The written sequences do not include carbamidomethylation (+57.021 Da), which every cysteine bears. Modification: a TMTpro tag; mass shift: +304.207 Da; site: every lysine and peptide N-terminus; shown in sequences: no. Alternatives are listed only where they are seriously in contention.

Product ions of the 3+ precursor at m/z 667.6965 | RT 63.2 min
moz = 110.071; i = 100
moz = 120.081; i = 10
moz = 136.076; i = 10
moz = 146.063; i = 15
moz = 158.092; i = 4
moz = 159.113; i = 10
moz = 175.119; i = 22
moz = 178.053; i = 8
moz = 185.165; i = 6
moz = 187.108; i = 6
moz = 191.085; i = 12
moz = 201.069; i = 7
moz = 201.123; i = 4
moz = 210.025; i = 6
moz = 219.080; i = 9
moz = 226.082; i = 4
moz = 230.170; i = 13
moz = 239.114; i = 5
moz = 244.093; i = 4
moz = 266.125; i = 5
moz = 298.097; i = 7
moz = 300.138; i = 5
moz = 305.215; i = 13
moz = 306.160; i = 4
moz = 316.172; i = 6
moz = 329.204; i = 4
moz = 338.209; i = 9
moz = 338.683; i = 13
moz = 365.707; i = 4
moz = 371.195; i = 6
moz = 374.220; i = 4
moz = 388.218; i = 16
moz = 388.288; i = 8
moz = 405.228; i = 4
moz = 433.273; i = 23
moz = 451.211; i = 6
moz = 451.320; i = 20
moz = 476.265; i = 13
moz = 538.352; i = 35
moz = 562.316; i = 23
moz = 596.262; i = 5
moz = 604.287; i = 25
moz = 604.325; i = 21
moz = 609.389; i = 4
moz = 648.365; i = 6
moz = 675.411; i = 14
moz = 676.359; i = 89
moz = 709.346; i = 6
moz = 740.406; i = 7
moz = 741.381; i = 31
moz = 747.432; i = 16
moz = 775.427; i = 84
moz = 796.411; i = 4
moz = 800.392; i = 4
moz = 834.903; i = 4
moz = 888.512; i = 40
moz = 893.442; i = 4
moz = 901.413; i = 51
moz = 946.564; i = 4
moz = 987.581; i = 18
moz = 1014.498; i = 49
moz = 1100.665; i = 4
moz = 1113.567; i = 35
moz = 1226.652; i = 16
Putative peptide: QENVLVICHQAVMR
Confidence in the match: confident
Close rivals: nothing close
Chemical formula: C79[13C]7H146N24[15N]2O24S2 | Calculated monoisotopic mass: 2000.0620 Da | Precursor error: +2.8 ppm | Explained intensity: 68% | Backbone bonds with an ion: 13 of 13 | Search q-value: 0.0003 | Measured neutral mass: 2000.068 Da
Peak assignments:
moz = 110.071; i = 100; ann = immonium H
moz = 120.081; i = 10; ann = ?
moz = 136.076; i = 10; ann = ?
moz = 146.063; i = 15; ann = ?
moz = 158.092; i = 4; ann = y(1)-NH3
moz = 159.113; i = 10; ann = ?
moz = 175.119; i = 22; ann = y(1)
moz = 178.053; i = 8; ann = ?
moz = 185.165; i = 6; ann = ?
moz = 187.108; i = 6; ann = ?
moz = 191.085; i = 12; ann = ?
moz = 201.069; i = 7; ann = ?
moz = 201.123; i = 4; ann = ?
moz = 210.025; i = 6; ann = ?
moz = 219.080; i = 9; ann = ?
moz = 226.082; i = 4; ann = internal EN-H2O
moz = 230.170; i = 13; ann = ?
moz = 239.114; i = 5; ann = ?
moz = 244.093; i = 4; ann = internal EN
moz = 266.125; i = 5; ann = internal HQ
moz = 298.097; i = 7; ann = internal CH
moz = 300.138; i = 5; ann = ?
moz = 305.215; i = 13; ann = cleaved tag
moz = 306.160; i = 4; ann = y(2)
moz = 316.172; i = 6; ann = ?
moz = 329.204; i = 4; ann = ?
moz = 338.209; i = 9; ann = ?
moz = 338.683; i = 13; ann = ?
moz = 365.707; i = 4; ann = ?
moz = 371.195; i = 6; ann = y(6) 2+
moz = 374.220; i = 4; ann = ?
moz = 388.218; i = 16; ann = ?
moz = 388.288; i = 8; ann = ?
moz = 405.228; i = 4; ann = y(3)
moz = 433.273; i = 23; ann = b(1)
moz = 451.211; i = 6; ann = y(7) 2+
moz = 451.320; i = 20; ann = ?
moz = 476.265; i = 13; ann = y(4)
moz = 538.352; i = 35; ann = ?
moz = 562.316; i = 23; ann = b(2)
moz = 596.262; i = 5; ann = ?
moz = 604.287; i = 25; ann = ?
moz = 604.325; i = 21; ann = y(5)
moz = 609.389; i = 4; ann = ?
moz = 648.365; i = 6; ann = a(3)
moz = 675.411; i = 14; ann = ?
moz = 676.359; i = 89; ann = b(3)
moz = 709.346; i = 6; ann = ?
moz = 740.406; i = 7; ann = ?
moz = 741.381; i = 31; ann = y(6)
moz = 747.432; i = 16; ann = a(4)
moz = 775.427; i = 84; ann = b(4)
moz = 796.411; i = 4; ann = ?
moz = 800.392; i = 4; ann = ?
moz = 834.903; i = 4; ann = ?
moz = 888.512; i = 40; ann = b(5)
moz = 893.442; i = 4; ann = ?
moz = 901.413; i = 51; ann = y(7)
moz = 946.564; i = 4; ann = ?
moz = 987.581; i = 18; ann = b(6)
moz = 1014.498; i = 49; ann = y(8)
moz = 1100.665; i = 4; ann = b(7)
moz = 1113.567; i = 35; ann = y(9)
moz = 1226.652; i = 16; ann = y(10)

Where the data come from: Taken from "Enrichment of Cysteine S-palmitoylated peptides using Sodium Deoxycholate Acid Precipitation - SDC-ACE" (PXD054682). The study's record names Acyrthosiphon pisum and Mus musculus. Sample details: material: tissue membrane protein fraction (pooled TMT mix of six tissues); tmt channels: kidney, heart, brain, liver, brown adipose tissue, white adipose tissue (2 replicates each), tissue mixture; extract: SDC-ACE enriched de-palmitoylated peptides; method: TMTpro labelling, high pH RP fractionation, Orbitrap Exploris 480, HCD; fraction: high pH fraction 05. Enzyme: trypsin. Fragmentation | HCD.